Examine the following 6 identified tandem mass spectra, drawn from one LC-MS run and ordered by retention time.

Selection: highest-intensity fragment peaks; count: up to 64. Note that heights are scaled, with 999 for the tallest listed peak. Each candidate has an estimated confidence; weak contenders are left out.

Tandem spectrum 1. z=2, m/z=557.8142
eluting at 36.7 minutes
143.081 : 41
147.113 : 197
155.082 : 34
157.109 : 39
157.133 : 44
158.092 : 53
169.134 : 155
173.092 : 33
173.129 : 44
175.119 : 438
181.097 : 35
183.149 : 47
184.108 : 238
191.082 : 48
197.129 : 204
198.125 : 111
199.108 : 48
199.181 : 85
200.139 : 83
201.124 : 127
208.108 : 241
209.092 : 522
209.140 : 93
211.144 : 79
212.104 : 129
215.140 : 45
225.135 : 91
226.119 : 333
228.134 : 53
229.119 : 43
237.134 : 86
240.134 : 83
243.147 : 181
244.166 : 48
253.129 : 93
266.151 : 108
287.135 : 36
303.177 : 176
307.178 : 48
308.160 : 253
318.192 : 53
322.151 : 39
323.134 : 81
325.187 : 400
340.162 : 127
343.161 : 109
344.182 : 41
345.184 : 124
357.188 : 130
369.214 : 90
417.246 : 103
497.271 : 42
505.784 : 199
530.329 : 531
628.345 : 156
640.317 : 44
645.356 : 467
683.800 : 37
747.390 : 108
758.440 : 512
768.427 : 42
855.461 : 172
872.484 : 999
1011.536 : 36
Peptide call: NKNIDILER, probability 99%
Explained peaks: y1 (175.119); y3 (417.246); y4 (530.329); y5 (645.356); y6 (758.440); y7 (872.484); b2 (243.147); b3 (357.188); y1-H2O (157.109); y1-NH3 (158.092); y2-NH3 (287.135); y7-NH3 (855.461); b2-H2O (225.135); b2-NH3 (226.119); b3-NH3 (340.162); int NI-CO (200.139); int ID-CO (201.124); int NI (228.134); int ID (229.119); int NID (343.161)

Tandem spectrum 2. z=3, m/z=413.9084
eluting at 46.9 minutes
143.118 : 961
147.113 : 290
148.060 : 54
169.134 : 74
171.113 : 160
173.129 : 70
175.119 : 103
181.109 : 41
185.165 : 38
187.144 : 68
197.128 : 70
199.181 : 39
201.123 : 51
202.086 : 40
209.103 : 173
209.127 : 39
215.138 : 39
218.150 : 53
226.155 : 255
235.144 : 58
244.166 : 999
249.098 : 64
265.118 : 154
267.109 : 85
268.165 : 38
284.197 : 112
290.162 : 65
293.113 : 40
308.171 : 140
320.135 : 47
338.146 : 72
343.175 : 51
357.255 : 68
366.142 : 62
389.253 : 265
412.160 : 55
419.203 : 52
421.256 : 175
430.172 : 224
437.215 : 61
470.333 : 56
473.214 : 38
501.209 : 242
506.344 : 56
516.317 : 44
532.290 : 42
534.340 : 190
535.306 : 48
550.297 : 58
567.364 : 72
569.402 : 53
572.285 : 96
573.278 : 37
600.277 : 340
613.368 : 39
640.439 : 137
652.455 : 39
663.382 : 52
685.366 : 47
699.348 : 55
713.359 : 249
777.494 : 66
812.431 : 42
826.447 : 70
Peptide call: AVYEHAVILPK, probability 99%
Explained peaks: y1 (147.113); y2 (244.166); y4 (470.333); y5 (569.402); y6 (640.439); y7 (777.494); y7++ (389.253); y9++ (535.306); b2 (171.113); b5 (600.277); y2-H2O (226.155); a2 (143.118); a5 (572.285); int HA-CO (181.109); int HA (209.103); int EH-H2O (249.098); int YE-CO (265.118); int EH (267.109); int AVI (284.197); int YE (293.113); int HAV (308.171); int EHA-H2O (320.135); int EHA (338.146); int YEH-H2O (412.160); int HAVI (421.256); int YEH (430.172); int EHAV (437.215); int YEHA (501.209)

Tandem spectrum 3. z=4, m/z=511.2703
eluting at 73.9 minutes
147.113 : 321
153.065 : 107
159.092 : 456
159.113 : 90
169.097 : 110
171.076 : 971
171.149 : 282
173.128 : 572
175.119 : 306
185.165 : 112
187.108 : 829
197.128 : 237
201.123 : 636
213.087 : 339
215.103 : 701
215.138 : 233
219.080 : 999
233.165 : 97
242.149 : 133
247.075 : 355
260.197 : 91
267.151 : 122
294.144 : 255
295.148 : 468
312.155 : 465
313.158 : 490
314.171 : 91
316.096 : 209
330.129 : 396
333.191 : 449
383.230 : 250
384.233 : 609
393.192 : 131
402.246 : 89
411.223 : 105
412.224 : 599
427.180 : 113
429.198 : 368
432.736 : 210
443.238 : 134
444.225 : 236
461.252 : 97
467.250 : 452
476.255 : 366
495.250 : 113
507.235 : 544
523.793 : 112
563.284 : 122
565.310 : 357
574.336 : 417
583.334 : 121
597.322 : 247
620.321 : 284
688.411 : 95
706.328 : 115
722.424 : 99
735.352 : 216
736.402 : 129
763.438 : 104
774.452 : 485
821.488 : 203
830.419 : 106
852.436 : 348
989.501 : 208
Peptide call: ELRHTVQSLEIDLNSMR via the M+1 peak, probability 99%
Explained peaks: y1 (175.119); y3 (393.192); y4 (507.235); y5 (620.321); y6 (735.352); b6 (736.402); b7++ (432.736); b8++ (476.255); b10++ (597.322); y7-H2O (830.419); b8-H2O++ (467.250); b9-H2O++ (523.793); a2 (215.138)

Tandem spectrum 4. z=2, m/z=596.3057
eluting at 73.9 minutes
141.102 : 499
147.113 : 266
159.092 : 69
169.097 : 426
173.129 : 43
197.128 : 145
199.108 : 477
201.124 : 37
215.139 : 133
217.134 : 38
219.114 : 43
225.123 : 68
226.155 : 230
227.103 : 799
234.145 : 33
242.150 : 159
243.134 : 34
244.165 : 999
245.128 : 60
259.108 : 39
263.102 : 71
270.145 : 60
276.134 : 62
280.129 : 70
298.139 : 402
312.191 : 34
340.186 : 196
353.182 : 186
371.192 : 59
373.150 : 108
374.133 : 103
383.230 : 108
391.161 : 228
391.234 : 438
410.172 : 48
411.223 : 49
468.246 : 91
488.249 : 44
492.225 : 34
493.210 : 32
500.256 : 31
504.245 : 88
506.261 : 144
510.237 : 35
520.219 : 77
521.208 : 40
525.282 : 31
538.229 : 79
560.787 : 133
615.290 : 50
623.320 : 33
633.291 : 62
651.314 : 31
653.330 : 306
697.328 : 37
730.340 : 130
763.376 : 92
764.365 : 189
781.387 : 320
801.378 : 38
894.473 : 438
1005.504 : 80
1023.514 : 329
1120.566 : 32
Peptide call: APEIQFDFPK, probability 99%
Explained peaks: y1 (147.113); y2 (244.165); y3 (391.234); y4 (506.261); y5 (653.330); y6 (781.387); y7 (894.473); y8 (1023.514); y9 (1120.566); y9++ (560.787); b2 (169.097); b3 (298.139); b4 (411.223); b7 (801.378); y2-H2O (226.155); y4-H2O (488.249); y6-H2O (763.376); y6-NH3 (764.365); y8-H2O (1005.504); b3-H2O (280.129); a2 (141.102); a3 (270.145); a4 (383.230); int PE-CO (199.108); int EI-CO (215.139); int FP-CO (217.134); int EI-H2O (225.123); int PE (227.103); int IQ (242.150); int EI (243.134); int FP (245.128); int FD (263.102); int QF (276.134); int PEI (340.186); int EIQ-H2O (353.182); int EIQ (371.192); int QFD (391.161); int FDF (410.172); int PEIQ (468.246); int IQFD (504.245); int QFDF (538.229); int PEIQFD (730.340)

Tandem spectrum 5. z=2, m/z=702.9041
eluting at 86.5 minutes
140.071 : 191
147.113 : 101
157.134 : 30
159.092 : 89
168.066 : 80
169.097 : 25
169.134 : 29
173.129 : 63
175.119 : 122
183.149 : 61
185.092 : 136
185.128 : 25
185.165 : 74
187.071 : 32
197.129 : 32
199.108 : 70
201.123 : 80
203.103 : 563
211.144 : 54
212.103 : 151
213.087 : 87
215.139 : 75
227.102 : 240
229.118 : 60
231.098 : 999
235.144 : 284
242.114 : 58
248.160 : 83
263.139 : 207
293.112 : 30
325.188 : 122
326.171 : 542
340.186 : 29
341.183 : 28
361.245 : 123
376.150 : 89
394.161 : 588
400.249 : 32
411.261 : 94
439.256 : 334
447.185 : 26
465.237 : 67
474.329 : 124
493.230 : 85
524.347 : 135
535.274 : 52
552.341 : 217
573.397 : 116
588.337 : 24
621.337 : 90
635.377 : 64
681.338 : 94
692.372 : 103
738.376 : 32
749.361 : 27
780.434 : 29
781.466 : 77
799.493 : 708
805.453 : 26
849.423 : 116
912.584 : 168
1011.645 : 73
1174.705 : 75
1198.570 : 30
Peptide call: TEYVIPEVLLTK, probability 99%
Explained peaks: y1 (147.113); y2 (248.160); y3 (361.245); y4 (474.329); y5 (573.397); y7 (799.493); y7++ (400.249); y8 (912.584); y9 (1011.645); y10 (1174.705); b2 (231.098); b3 (394.161); b4 (493.230); b2-H2O (213.087); b3-H2O (376.150); a2 (203.103); a4 (465.237); int IP-CO (183.149); int LT-H2O (197.129); int PE-CO (199.108); int EV-CO (201.123); int IP (211.144); int LT (215.139); int PE (227.102); int EV (229.118); int YV-CO (235.144); int YV (263.139); int EY (293.112); int PEV (326.171); int IPE (340.186); int VIPE (439.256); int PEVLL (552.341)

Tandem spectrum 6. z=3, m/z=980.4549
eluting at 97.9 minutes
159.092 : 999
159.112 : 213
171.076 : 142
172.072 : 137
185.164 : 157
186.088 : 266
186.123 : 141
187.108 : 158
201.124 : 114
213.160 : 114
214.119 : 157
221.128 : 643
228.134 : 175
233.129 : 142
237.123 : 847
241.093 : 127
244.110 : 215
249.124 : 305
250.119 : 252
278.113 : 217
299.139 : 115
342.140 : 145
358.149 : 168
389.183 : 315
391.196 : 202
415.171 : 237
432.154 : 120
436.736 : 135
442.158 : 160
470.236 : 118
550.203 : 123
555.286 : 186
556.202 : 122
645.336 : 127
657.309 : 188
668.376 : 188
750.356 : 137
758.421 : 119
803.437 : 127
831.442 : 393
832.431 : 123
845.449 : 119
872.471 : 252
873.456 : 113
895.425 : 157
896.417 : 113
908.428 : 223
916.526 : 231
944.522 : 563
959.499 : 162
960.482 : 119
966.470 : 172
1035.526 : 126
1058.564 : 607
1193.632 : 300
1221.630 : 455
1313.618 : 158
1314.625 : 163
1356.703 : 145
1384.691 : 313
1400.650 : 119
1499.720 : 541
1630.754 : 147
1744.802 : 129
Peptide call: VSPDRIYINYYDMNAANVGWNGSTFA via the M+1 peak, probability 95%
Explained peaks: y2 (237.123); b2 (187.108); b5 (555.286); b6 (668.376); b7 (831.442); b8 (944.522); b9 (1058.564); b10 (1221.630); b11 (1384.691); b12 (1499.720); b12++ (750.356); b13 (1630.754); b14 (1744.802); b15++ (908.428); a2 (159.112); a7 (803.437); a8 (916.526); a10 (1193.632); a11 (1356.703); int NG (172.072); int NA (186.088); int NV-CO (186.123); int NV (214.119); int TF-CO (221.128); int IN (228.134); int GW (244.110); int TF (249.124); int NY-CO (250.119); int NY (278.113); int GWN (358.149); int YIN (391.196); int GWNG (415.171); int DMNA (432.154); int YYD (442.158); int NYYD (556.202); int PDRIY (645.336); int PDRIYI (758.421); imm W (159.092)

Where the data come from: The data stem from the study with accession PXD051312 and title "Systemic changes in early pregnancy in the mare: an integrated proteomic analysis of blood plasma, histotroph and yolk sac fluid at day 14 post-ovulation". This one is from Equus caballus. Plasma lysed in Na2CO3 with inhibitors, sonicated, urea/thiourea denatured, reduced (DTT), alkylated (iodoacetamide), Lys-C/trypsin digested, lipids precipitated with formic acid, desalted; processed in batches of 12; LC-MS/MS on Orbitrap (Exactive Plus / Exploris 480). Enzymatic digestion was performed using trypsin. The data were collected using HCD fragmentation.